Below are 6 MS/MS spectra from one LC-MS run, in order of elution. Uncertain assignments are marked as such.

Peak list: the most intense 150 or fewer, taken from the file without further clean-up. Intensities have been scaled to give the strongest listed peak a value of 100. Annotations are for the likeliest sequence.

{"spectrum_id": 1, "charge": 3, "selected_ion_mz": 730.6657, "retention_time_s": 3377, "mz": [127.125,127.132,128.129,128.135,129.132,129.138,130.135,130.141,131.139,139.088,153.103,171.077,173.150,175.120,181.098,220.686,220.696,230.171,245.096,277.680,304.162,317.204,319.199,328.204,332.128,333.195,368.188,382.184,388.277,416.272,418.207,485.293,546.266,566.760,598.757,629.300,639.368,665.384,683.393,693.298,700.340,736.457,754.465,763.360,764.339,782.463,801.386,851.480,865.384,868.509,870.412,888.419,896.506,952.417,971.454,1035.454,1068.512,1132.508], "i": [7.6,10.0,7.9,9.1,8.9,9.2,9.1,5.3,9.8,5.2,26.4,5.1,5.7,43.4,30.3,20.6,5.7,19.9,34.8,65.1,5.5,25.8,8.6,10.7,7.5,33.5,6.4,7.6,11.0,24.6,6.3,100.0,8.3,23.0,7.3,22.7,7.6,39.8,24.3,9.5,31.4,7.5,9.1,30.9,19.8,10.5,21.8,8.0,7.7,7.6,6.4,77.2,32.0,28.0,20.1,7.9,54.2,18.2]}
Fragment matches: 175.12 = y1 +R, 304.16 = y2 +E, 418.21 = y3 +N, 546.27 = y4 +Q, 693.30 = y5 +M(+15.99), 764.34 = y6 +A, 865.38 = y7 +T, 952.42 = y8 +S, 598.76 = y10(2+) +PM(+15.99), 317.20 = b1 +(+229.16)-S, 416.27 = b2 +V, 629.30 = y5-CH4SO, 700.34 = y6-CH4SO, 801.39 = y7-CH4SO, 888.42 = y8-CH4SO, 1035.45 = y9-CH4SO, 1132.51 = y10-CH4SO, 566.76 = y10-CH4SO(2+), 485.29 = b3-H3PO4, 683.39 = b5-H3PO4, 763.36 = b5-H2O, 782.46 = b6-H3PO4, 896.51 = b7-H3PO4, 388.28 = a2, 245.10 = PM(+15.99) internal, 332.13 = PM(+15.99)S internal, 230.17 = intact tag, 127.13 = reporter ion, 127.13 = reporter ion, 128.13 = reporter ion, 128.14 = reporter ion, 129.13 = reporter ion, 129.14 = reporter ion, 130.14 = reporter ion, 130.14 = reporter ion, 131.14 = reporter ion
Best match: (+229.16)-SVS(+79.97)PTVNPM(+15.99)STAM(+15.99)QNER, almost certain, 98%

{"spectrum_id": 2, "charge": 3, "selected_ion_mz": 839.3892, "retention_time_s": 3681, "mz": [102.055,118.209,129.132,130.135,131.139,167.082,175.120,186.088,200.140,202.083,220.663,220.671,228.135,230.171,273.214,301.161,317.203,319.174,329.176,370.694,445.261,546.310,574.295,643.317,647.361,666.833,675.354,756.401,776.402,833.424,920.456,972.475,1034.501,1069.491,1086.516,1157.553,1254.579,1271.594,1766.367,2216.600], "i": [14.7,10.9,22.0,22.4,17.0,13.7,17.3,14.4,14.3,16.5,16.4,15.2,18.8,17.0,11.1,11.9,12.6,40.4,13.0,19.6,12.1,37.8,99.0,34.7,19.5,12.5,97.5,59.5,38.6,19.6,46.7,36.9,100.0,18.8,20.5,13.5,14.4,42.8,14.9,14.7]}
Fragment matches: 175.12 = y1 +R, 319.17 = y3 +GS, 574.30 = y6 +PSA, 317.20 = b1 +(+229.16)-S, 445.26 = b3 +AG, 546.31 = b4 +T, 675.35 = b5 +E, 776.40 = b6 +T, 833.42 = b7 +G, 920.46 = b8 +S, 1034.50 = b9 +N, 301.16 = y3-H2O, 643.32 = y7-H3PO4, 756.40 = y8-H3PO4, 972.48 = y10-H3PO4, 1086.52 = y11-H3PO4, 1157.55 = y12-H3PO4, 1271.59 = y13-H3PO4, 647.36 = a5, 186.09 = NA internal, 200.14 = NI-CO internal, 202.08 = SN internal, 228.14 = NI internal, 102.06 = imm E, 230.17 = intact tag, 129.13 = reporter ion, 130.14 = reporter ion, 131.14 = reporter ion
Best match: (+229.16)-SAGTETGSNINANSELS(+79.97)PSAGSR, almost certain, 98%

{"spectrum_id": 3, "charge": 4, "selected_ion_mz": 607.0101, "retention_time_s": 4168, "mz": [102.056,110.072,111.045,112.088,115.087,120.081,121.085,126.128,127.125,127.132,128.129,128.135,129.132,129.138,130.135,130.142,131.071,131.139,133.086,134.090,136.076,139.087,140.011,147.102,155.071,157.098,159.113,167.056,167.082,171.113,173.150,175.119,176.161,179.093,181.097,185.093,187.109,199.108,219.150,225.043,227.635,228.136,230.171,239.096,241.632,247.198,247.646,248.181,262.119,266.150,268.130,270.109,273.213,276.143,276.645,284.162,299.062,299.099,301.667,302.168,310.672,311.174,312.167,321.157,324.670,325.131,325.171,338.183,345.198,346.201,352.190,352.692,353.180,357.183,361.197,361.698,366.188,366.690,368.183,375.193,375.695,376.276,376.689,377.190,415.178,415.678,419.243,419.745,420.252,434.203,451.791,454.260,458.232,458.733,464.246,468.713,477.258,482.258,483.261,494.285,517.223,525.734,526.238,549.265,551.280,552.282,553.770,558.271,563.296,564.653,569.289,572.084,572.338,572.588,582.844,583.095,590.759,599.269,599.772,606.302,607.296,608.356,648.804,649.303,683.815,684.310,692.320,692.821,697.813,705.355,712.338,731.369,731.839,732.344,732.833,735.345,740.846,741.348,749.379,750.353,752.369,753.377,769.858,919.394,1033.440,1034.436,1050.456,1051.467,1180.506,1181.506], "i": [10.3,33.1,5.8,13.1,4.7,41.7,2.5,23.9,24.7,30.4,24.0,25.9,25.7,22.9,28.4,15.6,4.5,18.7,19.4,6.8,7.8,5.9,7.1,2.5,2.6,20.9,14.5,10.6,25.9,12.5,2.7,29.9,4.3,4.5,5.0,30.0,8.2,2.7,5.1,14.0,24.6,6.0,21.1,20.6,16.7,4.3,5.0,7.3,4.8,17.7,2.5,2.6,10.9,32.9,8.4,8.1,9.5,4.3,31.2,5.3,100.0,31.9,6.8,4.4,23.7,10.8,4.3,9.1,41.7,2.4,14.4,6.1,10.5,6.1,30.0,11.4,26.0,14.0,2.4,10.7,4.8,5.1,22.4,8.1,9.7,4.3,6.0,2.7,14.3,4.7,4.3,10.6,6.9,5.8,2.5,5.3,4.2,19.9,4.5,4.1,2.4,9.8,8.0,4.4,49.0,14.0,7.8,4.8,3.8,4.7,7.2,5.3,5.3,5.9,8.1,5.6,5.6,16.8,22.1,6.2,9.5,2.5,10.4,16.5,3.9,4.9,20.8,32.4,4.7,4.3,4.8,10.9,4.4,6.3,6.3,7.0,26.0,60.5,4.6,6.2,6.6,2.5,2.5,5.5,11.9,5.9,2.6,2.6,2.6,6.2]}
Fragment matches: 175.12 = y1 +R, 338.18 = y2 +Y, 494.29 = y3 +R, 247.65 = y3(2+), 312.17 = y4(2+) +E, 752.37 = y5 +E, 376.69 = y5(2+), 434.20 = y6(2+) +D, 345.20 = b1 +(+229.16)-D, 482.26 = b2 +H, 241.63 = b2(2+), 325.13 = b3(2+) +S(+79.97), 321.16 = y2-NH3, 477.26 = y3-NH3, 735.35 = y5-NH3, 468.71 = y7-H3PO4(2+), 1050.46 = y8-H3PO4, 525.73 = y8-H3PO4(2+), 599.27 = y9-H3PO4(2+), 648.80 = y10-H3PO4(2+), 692.32 = y11-H3PO4(2+), 740.85 = y12-H3PO4(2+), 464.25 = b2-H2O, 551.28 = b3-H3PO4, 276.14 = b3-H3PO4(2+), 324.67 = b4-H3PO4(2+), 749.38 = b5-H3PO4, 375.19 = b5-H3PO4(2+), 415.18 = b5-H2O(2+), 454.26 = a2, 266.15 = PSV-H2O internal, 284.16 = PSV internal, 102.06 = imm E, 110.07 = imm H, 112.09 = imm R-NH3, 120.08 = imm F, 136.08 = imm Y, 230.17 = intact tag, 126.13 = reporter ion, 127.13 = reporter ion, 127.13 = reporter ion, 128.13 = reporter ion, 128.14 = reporter ion, 129.13 = reporter ion, 129.14 = reporter ion, 130.14 = reporter ion, 130.14 = reporter ion, 131.14 = reporter ion, 121.09 = imm F 13C, 276.65 = b3-H3PO4(2+) 13C, 325.17 = b4-H3PO4(2+) 13C, 346.20 = b1 13C, 375.70 = b5-H3PO4(2+) 13C, 377.19 = y5(2+) 13C, 415.68 = b5-H2O(2+) 13C, 483.26 = b2 13C, 526.24 = y8-H3PO4(2+) 13C, 552.28 = b3-H3PO4 13C, 599.77 = y9-H3PO4(2+) 13C, 649.30 = y10-H3PO4(2+) 13C, 692.82 = y11-H3PO4(2+) 13C, 753.38 = y5 13C, 1051.47 = y8-H3PO4 13C
Best match: (+229.16)-DHS(+79.97)PTPSVFNS(+79.97)DEERYR, highly likely, 95%

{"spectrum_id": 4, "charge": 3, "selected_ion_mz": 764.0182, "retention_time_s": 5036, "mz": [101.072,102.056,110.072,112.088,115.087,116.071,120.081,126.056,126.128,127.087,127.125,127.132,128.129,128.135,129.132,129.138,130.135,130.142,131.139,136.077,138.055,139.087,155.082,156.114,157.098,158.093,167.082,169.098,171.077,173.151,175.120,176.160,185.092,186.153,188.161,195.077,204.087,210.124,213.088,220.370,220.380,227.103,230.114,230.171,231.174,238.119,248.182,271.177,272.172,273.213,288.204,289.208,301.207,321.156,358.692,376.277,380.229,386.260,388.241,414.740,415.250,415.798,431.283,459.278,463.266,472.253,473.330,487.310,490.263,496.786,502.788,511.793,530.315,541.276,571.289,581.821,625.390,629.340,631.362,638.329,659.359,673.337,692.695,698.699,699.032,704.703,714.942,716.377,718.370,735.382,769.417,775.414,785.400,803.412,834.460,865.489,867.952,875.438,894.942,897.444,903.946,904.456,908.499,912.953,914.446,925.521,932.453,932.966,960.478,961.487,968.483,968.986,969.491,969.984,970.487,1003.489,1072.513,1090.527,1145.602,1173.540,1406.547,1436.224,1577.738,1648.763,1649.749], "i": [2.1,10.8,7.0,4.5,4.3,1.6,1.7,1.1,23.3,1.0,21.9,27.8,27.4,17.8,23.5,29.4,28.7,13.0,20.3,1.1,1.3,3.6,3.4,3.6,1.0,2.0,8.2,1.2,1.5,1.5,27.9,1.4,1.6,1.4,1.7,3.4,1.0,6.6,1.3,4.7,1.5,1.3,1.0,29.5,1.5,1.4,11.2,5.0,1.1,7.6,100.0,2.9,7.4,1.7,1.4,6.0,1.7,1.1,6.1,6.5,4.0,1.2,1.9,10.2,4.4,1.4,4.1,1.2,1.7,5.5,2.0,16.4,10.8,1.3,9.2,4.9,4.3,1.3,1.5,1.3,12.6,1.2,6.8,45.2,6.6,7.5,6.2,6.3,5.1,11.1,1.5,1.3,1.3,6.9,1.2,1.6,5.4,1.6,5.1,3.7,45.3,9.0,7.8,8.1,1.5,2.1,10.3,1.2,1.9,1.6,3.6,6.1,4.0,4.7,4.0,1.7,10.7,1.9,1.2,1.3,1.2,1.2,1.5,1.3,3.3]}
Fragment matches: 175.12 = y1 +R, 288.20 = y2 +L, 490.26 = y4 +SD, 380.23 = y6(2+) +LR, 301.21 = b1 +(+229.16)-A, 388.24 = b2 +S, 459.28 = b3 +A, 530.32 = b4 +A, 659.36 = b5 +E, 716.38 = b6 +G, 803.41 = b7 +S, 932.45 = b8 +E, 1003.49 = b9 +A, 158.09 = y1-NH3, 271.18 = y2-NH3, 472.25 = y4-H2O, 629.34 = y5-NH3, 414.74 = y7-H3PO4(2+), 925.52 = y8-H3PO4, 463.27 = y8-H3PO4(2+), 511.79 = y9-H3PO4(2+), 785.40 = b7-H2O, 914.45 = b8-H2O, 1072.51 = b10-H3PO4, 273.21 = a1, 431.28 = a3, 631.36 = a5, 775.41 = a7, 904.46 = a8, 230.11 = SAA internal, 102.06 = imm E, 112.09 = imm R-NH3, 230.17 = intact tag, 126.13 = reporter ion, 127.13 = reporter ion, 127.13 = reporter ion, 128.13 = reporter ion, 128.14 = reporter ion, 129.13 = reporter ion, 129.14 = reporter ion, 130.14 = reporter ion, 130.14 = reporter ion, 131.14 = reporter ion, 231.17 = intact tag 13C, 289.21 = y2 13C
Best match: (+229.16)-ASAAEGSEAS(+79.97)PPS(+79.97)LRSDLR, almost certain, 98%

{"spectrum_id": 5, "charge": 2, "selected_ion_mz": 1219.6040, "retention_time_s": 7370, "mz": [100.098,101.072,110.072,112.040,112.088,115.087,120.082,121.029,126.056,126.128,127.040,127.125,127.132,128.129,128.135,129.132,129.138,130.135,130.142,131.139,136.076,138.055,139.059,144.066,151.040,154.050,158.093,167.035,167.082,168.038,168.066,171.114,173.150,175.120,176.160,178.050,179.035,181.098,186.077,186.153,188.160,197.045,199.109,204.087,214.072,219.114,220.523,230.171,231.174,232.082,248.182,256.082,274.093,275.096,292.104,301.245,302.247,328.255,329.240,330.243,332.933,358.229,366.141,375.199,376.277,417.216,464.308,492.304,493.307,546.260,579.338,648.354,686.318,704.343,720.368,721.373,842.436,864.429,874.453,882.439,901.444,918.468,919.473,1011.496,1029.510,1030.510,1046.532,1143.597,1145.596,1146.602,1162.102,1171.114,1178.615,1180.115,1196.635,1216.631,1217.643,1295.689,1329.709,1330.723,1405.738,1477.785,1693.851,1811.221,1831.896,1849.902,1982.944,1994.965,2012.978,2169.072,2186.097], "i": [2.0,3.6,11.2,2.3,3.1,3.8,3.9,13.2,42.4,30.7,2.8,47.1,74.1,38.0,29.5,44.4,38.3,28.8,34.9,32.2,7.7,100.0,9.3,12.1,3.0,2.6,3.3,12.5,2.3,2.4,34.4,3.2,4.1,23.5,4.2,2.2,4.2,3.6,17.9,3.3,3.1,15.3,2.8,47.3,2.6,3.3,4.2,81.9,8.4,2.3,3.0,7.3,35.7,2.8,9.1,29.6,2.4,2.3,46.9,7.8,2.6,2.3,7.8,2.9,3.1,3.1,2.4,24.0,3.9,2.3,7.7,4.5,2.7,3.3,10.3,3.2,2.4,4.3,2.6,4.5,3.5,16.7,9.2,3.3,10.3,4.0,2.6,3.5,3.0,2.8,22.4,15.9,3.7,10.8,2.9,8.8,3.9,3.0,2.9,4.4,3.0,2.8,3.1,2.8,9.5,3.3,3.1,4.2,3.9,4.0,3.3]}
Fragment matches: 175.12 = y1 +R, 375.20 = y3 +AE, 720.37 = y6 +PTF, 918.47 = y8 +PT, 1046.53 = y9 +Q, 1145.60 = y10 +V, 1216.63 = y11 +A, 1329.71 = y12 +L, 329.24 = b1 +(+229.16)-V, 492.30 = b2 +Y, 579.34 = b3 +S, 158.09 = y1-NH3, 901.44 = y8-NH3, 1029.51 = y9-NH3, 648.35 = b4-H3PO4, 864.43 = b6-H3PO4, 1011.50 = b7-H3PO4, 301.25 = a1, 464.31 = a2, 417.22 = PTFA internal, 546.26 = PTFAE internal, 101.07 = imm Q, 112.09 = imm R-NH3, 120.08 = imm F, 136.08 = imm Y, 230.17 = intact tag, 126.13 = reporter ion, 127.13 = reporter ion, 127.13 = reporter ion, 128.13 = reporter ion, 128.14 = reporter ion, 129.13 = reporter ion, 129.14 = reporter ion, 130.14 = reporter ion, 130.14 = reporter ion, 131.14 = reporter ion, 231.17 = intact tag 13C, 302.25 = a1 13C, 330.24 = b1 13C, 493.31 = b2 13C, 721.37 = y6 13C, 919.47 = y8 13C, 1030.51 = y9-NH3 13C, 1146.60 = y10 13C, 1217.64 = y11 13C, 1330.72 = y12 13C
Best match: (+229.16)-VYSS(+79.97)SEFLAVQPTPTFAER, more likely than not, 65%; alternatively (+229.16)-VYSSS(+79.97)EFLAVQPTPTFAER, less likely, 35%
Too few site-determining ions to place the modification firmly.

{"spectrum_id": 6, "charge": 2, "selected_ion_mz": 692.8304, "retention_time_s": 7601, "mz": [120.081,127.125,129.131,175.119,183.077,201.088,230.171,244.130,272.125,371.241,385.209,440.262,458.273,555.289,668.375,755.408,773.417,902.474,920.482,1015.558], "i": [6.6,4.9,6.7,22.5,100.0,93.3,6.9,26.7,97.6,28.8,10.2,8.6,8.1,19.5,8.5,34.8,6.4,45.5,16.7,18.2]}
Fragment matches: 175.12 = y1 +R, 371.24 = y3 +PV, 201.09 = b2 +(+42.01)-SA, 272.13 = b3 +A, 385.21 = b4 +L, 440.26 = y4-H3PO4, 555.29 = y5-H3PO4, 668.38 = y6-H3PO4, 755.41 = y7-H3PO4, 902.47 = y8-H3PO4, 1015.56 = y9-H3PO4, 183.08 = b2-H2O, 244.13 = a3, 120.08 = imm F, 127.13 = reporter ion, 129.13 = reporter ion
Best match: (+42.01)-SAALFSLDS(+79.97)PVR, highly likely, 95%

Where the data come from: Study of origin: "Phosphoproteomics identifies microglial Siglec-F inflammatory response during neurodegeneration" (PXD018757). Sample origin: Mus musculus. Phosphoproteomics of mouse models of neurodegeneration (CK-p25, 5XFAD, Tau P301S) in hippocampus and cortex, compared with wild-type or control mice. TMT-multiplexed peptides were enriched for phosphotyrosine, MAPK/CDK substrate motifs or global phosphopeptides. Experimental condition: method: TMT labelled, phosphopeptide enrichment, LC-MS/MS. Proteins were proteolysed with trypsin. The peptide ions were fragmented by HCD.